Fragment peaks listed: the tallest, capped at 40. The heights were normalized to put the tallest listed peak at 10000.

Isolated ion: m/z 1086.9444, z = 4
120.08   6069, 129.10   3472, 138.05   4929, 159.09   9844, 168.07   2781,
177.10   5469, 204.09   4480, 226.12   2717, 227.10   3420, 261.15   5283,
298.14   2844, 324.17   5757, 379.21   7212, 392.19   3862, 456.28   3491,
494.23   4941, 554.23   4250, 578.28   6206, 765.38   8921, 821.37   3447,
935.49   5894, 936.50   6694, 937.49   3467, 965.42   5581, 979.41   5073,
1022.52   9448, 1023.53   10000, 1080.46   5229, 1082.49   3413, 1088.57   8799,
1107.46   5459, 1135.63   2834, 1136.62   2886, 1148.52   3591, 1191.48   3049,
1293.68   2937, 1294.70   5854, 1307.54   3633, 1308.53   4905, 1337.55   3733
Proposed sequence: FFTSH(cam)NGMQFSTWDNDNDKFEGNC(cam)AEQDGSGWWMNK
Certainty: unlikely
Other contenders: (cam)-FFTSHNGMQFSTWDNDNDKFEGNC(cam)AEQDGSGWWMNK, unlikely
Neutral mass: 4343.748 Da
Annotation (first sequence): immonium W (159.09) | y4 (578.28) | immonium F (120.08) | y8 (965.42) | b9 (1107.46) | y2 (261.15) | y9 (1080.46) | b8 (979.41) | b9^2+ (554.23) | y3 (392.19) | y11 (1337.55) | y1-H2O (129.10) | y6 (821.37) | y10-NH3 (1191.48)

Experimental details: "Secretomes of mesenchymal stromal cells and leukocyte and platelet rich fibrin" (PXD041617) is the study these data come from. The sample was obtained from Homo sapiens. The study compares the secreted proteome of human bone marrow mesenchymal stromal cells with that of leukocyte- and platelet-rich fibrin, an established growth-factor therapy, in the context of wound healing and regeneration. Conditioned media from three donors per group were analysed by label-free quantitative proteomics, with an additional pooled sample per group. Digestion: trypsin. MS instrument: LTQ Orbitrap Elite | fragmentation: HCD.